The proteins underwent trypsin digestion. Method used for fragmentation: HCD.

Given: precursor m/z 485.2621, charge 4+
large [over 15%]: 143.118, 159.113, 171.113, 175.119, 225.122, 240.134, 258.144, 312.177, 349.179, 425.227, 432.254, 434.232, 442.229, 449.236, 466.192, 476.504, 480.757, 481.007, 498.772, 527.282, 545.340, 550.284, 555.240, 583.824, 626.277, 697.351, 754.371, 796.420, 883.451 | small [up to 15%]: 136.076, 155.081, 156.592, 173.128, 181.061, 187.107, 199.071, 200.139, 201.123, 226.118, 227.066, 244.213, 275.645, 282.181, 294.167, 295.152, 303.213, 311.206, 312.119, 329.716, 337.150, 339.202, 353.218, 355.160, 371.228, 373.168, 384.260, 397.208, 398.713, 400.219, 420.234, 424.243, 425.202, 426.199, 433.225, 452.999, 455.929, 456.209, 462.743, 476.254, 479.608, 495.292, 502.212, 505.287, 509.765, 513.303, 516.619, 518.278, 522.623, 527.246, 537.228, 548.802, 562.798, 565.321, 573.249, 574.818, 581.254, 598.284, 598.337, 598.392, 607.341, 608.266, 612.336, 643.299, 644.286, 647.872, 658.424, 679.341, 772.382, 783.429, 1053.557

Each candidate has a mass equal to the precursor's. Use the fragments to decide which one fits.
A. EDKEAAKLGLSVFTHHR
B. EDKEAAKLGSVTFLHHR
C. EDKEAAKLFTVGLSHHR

Best fit: A
Looking at matched b and y ions, we get 29 for A, 21 for B and 20 for C.

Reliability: 99%
Fragment ions: 175.119: y1, 312.177: y2, 156.592: y2++, 449.236: y3, 225.122: y3++, 550.284: y4, 275.645: y4++, 697.351: y5, 349.179: y5++, 796.420: y6, 398.713: y6++, 883.451: y7, 442.229: y7++, 498.772: y8++, 1053.557: y9, 527.282: y9++, 583.824: y10++, 647.872: y11++, 432.254: y11+++, 455.929: y12+++, 479.608: y13+++, 783.429: y14++, 522.623: y14+++, 565.321: y15+++, 424.243: y15++++, 452.999: y16++++, 373.168: b3, 502.212: b4, 573.249: b5, 644.286: b6, 772.382: b7, 294.167: y2-H2O, 679.341: y5-H2O, 433.225: y7-H2O++, 518.278: y9-H2O++, 574.818: y10-H2O++, 227.066: b2-H2O, 355.160: b3-H2O, 555.240: b5-H2O, 626.277: b6-H2O, 754.371: b7-H2O, 434.232: b8-H2O++, 462.743: b9-H2O++, 562.798: b11-H2O++, 612.336: b12-H2O++, 480.757: precursor-H2O++++, 481.007: precursor-NH3++++, 143.118: int(LG-CO), 159.113: int(SV-CO), 171.113: int(LG), 173.128: int(LS-CO), 187.107: int(SV), 200.139: int(AK), 201.123: int(LS), 240.134: int(KE-H2O), 258.144: int(KE), 371.228: int(LGLS), 384.260: int(AAKL), 400.219: int(KEAA)